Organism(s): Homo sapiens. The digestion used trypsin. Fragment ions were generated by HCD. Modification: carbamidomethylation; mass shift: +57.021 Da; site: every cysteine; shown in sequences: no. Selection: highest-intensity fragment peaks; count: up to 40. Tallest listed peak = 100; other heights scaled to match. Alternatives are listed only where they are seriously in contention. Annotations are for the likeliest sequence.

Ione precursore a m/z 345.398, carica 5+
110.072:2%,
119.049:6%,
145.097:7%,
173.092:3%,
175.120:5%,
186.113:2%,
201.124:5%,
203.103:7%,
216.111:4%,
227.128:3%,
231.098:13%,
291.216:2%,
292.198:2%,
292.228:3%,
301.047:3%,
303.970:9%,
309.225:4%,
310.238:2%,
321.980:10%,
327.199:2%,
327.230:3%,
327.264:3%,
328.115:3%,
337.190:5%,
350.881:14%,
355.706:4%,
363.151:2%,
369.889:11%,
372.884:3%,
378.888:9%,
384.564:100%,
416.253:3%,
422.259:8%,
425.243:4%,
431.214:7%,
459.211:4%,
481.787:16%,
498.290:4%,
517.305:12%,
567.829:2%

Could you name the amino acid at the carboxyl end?
Residue: arginine (R).

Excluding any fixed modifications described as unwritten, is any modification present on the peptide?
No, none.

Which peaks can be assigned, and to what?
384.564 y(9)+++; 481.787 y(7)-NH3++; 350.881 y(8)+++; 231.098 b(2); 517.305 y(8)-NH3++; 422.259 y(10)+++; 203.103 a(2); 145.097 int. TA-CO; 431.214 a(4); 175.120 y(1); 459.211 b(4); 425.243 y(6)-NH3++; 498.290 y(12)+++; 355.706 y(5)++; 328.115 b(3)-H2O; 173.092 int. TA; 110.072 immonium H; 567.829 y(9)-NH3++; 327.199 y(7)+++

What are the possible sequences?
TEDIITAIRHLRER
Confidence in the match: very high
Lower-ranked matches: none in contention

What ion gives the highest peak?
The ion y(9)+++ accounts for m/z 384.564: the last 9 residues (TAIRHLRER), charge 3+.

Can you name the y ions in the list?
y1, y5, y7, y8, y9, y10 and y12.

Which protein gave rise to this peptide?
4-hydroxyphenylpyruvate dioxygenase (HPD, P32754), residues 271 to 284.